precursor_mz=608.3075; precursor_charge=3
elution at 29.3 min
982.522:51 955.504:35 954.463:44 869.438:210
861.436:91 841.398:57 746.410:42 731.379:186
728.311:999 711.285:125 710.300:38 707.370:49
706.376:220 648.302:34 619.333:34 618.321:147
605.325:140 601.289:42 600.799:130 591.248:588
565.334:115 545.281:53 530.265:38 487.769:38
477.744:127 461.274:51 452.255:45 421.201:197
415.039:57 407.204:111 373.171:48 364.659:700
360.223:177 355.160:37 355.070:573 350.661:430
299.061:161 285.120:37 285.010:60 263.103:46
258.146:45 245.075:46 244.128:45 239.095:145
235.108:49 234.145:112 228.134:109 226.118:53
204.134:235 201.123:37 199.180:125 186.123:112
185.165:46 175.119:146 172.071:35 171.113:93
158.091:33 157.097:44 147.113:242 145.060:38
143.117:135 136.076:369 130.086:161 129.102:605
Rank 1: (+43.01)-ERFDHILYTGSTGVGK
ID confidence: 99%
Modified residues: carbamylation on the N-terminus | Elemental formula: C80H123N23O26 | Calculated mass: 1821.9010 Da | Precursor error: -0.2 ppm | Bonds covered: 10 of 15 | From protein: Aldehyde dehydrogenase, dimeric NADP-preferring (ALDH3A1, P30838) | Position in protein: 179-194 | Organism: Homo sapiens | Observed mass: 1821.901 Da | Residues whose order the peaks leave open: E1-D4, G10-S11, G13-V14
What each peak is: 129.102 y1-H2O | 130.086 y1-NH3 | 136.076 immonium Y | 145.060 a1 | 147.113 y1 | 157.097 internal-GV | 186.123 y2-H2O | 204.134 y2 | 235.108 internal-FD-CO | 258.146 internal-TGV | 263.103 internal-FD | 360.223 y4 | 364.659 b5++ | 421.201 b6++ | 461.274 y5 | 477.744 b7++ | 591.248 b4 | 600.799 b9-H2O++ | 601.289 b9-NH3++ | 605.325 y7 | 706.376 y8 | 710.300 b5-H2O | 711.285 b5-NH3 | 728.311 b5 | 841.398 b6 | 869.438 y9 | 982.522 y10

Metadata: Source species: Homo sapiens. Conditions of this sample: material: lung tissue; clinical group: lung squamous cell carcinoma tumor; method: label-free LC-MS/MS, Q Exactive, basic reversed-phase fractionation; fraction: bRPLC fraction 09. Proteins were cut into peptides with trypsin. Precursors were fragmented using HCD.